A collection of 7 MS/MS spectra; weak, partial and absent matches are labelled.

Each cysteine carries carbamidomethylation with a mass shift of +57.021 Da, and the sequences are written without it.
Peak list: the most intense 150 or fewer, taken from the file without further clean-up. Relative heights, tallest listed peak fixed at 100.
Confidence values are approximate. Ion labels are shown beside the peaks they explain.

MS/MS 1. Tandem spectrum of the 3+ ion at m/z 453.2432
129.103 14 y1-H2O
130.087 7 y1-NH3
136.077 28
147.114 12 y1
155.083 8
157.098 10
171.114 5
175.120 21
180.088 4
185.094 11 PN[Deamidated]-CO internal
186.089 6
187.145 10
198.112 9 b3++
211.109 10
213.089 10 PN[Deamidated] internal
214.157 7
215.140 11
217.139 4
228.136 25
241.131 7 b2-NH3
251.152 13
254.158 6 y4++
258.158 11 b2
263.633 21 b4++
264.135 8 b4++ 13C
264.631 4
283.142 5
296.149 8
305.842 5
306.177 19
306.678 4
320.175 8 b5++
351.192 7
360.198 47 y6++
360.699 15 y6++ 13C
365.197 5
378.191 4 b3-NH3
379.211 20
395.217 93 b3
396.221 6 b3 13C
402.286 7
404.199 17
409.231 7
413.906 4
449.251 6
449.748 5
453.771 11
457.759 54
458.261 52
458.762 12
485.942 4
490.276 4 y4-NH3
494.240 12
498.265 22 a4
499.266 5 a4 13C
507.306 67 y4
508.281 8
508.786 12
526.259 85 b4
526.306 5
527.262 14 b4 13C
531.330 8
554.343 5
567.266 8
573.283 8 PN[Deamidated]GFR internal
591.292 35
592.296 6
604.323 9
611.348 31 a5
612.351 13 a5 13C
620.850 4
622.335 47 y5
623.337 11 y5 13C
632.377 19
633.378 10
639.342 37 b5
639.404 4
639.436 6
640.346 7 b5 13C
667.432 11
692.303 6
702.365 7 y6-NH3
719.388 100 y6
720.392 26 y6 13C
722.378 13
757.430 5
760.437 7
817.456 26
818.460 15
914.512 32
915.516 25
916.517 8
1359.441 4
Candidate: TRHMLPN[Deamidated]GFRK
Certainty: fairly high, 90%
Competing matches: none in contention

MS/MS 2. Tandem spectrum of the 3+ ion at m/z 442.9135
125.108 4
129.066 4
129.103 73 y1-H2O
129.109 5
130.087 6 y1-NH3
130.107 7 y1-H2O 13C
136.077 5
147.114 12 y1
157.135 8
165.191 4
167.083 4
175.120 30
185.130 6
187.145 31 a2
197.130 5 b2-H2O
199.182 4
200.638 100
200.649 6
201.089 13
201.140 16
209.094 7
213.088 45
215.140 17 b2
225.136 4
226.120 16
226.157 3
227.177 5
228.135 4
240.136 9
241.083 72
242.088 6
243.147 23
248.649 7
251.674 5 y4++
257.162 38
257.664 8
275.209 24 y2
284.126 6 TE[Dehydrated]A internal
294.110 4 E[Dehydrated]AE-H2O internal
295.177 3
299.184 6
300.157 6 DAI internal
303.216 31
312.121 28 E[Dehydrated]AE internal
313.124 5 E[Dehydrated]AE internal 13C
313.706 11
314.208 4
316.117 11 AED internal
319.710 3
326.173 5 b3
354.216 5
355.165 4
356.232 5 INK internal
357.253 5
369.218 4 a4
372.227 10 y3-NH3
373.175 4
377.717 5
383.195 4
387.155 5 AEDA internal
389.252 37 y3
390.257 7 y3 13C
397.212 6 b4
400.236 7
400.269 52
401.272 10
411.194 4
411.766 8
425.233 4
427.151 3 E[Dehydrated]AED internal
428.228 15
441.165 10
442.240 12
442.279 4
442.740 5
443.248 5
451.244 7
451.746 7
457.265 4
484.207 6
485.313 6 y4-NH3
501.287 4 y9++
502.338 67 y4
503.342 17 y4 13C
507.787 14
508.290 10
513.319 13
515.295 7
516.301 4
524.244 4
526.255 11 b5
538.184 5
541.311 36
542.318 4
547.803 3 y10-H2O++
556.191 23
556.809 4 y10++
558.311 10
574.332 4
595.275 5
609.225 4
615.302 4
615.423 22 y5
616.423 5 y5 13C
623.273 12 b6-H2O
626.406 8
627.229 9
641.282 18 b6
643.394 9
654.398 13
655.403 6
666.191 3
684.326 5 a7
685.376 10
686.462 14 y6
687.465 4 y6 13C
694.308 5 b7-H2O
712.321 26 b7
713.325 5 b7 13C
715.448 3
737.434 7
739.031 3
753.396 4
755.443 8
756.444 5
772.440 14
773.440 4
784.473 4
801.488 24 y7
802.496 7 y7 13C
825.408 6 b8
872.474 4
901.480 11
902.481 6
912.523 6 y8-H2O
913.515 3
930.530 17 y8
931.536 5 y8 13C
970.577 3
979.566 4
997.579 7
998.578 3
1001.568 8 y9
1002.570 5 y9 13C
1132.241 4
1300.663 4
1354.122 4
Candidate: LTE[Dehydrated]AEDAIINKK
Certainty: medium, 80%
Competing matches: LT[Dehydrated]EAEDAIINKK (very low, 10%)
Positional isomers that this scan does not fully resolve.

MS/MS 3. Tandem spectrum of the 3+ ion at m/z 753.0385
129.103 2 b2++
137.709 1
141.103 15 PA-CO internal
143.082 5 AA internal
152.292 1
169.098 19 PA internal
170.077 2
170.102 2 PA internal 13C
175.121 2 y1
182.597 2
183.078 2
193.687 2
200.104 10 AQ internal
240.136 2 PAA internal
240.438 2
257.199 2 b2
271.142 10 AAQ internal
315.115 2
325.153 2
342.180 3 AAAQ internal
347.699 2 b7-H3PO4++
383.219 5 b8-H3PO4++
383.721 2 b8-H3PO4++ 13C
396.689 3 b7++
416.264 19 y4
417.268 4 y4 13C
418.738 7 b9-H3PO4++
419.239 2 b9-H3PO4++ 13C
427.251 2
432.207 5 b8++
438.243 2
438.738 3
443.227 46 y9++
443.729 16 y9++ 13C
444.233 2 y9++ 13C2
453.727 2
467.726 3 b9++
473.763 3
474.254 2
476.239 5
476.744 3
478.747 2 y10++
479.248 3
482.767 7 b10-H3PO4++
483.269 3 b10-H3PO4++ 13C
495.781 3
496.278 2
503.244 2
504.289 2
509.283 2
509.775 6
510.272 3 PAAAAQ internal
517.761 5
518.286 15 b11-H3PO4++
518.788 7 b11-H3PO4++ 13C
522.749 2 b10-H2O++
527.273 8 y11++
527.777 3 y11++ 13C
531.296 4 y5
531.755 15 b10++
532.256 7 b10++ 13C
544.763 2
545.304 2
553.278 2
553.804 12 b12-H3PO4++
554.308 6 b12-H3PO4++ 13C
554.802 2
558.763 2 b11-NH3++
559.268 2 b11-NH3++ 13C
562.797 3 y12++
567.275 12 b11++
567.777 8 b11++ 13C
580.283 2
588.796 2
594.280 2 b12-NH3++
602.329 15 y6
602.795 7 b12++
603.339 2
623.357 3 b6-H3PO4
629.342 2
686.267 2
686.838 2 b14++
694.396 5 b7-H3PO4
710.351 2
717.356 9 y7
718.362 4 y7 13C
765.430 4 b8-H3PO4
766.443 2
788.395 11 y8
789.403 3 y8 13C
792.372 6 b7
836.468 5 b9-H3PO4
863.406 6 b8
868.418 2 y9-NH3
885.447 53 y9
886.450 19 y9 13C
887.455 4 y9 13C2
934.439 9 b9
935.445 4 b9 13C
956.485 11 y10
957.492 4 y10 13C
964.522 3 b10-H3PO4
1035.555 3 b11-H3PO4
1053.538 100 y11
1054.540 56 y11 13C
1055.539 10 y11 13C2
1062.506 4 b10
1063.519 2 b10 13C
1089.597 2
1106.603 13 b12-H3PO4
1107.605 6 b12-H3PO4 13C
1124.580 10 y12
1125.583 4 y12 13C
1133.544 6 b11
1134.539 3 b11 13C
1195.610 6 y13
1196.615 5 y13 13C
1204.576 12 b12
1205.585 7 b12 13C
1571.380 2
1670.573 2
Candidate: KKES[Phospho]PAAAAQAAPAPADADGALR
Certainty: fairly high, 90%
Competing matches: none in contention

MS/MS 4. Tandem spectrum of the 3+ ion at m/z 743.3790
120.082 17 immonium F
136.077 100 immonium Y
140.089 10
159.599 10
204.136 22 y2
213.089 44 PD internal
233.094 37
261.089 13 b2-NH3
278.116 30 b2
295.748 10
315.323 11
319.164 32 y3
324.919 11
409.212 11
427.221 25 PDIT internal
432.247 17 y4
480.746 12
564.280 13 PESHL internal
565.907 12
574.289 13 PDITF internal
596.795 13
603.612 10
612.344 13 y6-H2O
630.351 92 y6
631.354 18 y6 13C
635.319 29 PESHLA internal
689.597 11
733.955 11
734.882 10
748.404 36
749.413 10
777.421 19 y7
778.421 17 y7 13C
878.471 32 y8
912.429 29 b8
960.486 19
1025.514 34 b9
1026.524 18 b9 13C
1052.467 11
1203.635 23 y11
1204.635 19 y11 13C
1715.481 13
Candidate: YNPESHLALPDITFPTLN[Deamidated]GK
Certainty: fairly high, 90%
Competing matches: none in contention

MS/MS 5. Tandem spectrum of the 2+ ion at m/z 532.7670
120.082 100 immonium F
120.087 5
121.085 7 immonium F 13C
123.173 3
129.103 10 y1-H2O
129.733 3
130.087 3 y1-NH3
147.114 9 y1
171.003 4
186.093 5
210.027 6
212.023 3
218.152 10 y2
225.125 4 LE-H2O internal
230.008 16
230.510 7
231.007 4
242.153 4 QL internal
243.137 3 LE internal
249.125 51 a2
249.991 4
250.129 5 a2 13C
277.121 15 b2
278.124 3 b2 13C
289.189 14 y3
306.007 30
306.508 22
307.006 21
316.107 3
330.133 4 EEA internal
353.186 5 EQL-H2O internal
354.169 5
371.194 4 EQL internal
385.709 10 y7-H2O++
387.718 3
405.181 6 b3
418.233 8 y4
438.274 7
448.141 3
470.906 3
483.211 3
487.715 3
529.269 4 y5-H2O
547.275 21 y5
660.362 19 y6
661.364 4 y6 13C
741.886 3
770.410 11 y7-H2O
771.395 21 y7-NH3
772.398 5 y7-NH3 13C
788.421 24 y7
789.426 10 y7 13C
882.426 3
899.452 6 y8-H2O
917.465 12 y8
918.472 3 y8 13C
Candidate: FEQLEEAAK
Certainty: high, 99%
Competing matches: none in contention

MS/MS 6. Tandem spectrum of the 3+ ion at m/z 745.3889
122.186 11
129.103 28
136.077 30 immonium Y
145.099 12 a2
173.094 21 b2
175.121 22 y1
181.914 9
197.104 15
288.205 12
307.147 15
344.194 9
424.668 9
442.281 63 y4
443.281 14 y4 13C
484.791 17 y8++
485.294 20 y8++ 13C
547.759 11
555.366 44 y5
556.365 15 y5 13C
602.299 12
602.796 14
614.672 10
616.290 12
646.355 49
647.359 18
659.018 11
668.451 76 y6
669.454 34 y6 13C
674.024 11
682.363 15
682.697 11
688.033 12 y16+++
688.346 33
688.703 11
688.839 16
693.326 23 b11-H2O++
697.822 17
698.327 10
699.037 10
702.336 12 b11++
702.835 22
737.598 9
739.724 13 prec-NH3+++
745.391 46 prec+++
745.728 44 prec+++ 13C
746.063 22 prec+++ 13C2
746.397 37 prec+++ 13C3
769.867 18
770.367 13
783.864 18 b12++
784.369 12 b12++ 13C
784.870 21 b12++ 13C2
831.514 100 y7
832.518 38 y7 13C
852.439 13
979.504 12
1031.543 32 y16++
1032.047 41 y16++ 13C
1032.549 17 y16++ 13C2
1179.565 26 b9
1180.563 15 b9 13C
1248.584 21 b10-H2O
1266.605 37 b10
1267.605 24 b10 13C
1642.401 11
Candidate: ATPFRQWYESHYLLPLGR
Certainty: fairly high, 90%
Competing matches: none in contention

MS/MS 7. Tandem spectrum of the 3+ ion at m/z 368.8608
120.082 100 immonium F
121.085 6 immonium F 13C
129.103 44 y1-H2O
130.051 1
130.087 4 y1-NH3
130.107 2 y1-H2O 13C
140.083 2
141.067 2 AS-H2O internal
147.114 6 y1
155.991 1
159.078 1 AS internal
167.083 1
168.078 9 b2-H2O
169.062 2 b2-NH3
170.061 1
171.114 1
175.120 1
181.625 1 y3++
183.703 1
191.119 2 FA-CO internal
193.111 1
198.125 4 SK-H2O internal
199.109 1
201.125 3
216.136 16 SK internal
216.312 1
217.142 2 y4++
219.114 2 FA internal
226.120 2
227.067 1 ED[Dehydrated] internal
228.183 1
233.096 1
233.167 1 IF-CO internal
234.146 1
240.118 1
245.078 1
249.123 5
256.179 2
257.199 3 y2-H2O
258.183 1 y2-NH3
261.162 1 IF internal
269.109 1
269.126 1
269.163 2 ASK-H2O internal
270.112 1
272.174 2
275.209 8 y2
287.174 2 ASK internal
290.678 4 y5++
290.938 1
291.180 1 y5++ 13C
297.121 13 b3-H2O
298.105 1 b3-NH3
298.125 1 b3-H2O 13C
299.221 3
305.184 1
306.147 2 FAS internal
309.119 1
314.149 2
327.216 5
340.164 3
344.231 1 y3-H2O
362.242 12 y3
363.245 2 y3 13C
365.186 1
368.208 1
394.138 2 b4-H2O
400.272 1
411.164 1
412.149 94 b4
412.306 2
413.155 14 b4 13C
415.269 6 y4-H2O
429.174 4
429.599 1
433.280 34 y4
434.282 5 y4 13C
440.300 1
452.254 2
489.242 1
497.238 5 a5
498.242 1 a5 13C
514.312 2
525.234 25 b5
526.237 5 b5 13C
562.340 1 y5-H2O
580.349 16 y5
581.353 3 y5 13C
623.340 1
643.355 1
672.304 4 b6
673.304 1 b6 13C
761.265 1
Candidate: QGED[Dehydrated]IFASKK
Certainty: medium, 80%
Competing matches: QGE[Dehydrated]DIFASKK (very low, 10%)
Positional isomers that this scan does not fully resolve.

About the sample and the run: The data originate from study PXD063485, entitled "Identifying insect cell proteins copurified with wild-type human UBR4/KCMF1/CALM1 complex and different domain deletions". This sample is of Trichoplusia ni origin. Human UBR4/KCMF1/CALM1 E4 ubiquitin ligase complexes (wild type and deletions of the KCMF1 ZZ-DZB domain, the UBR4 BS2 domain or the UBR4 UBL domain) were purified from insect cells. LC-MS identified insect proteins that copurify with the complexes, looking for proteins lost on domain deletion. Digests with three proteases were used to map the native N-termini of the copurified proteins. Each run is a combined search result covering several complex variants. The sample: strain: High Five cells; material: purified recombinant human UBR4/KCMF1/CALM1 complex with copurified insect proteins; extract: HisTrap affinity and size-exclusion purification. Digestion was done with trypsin. Mass spectrometer Orbitrap Exploris 480, fragmentation HCD.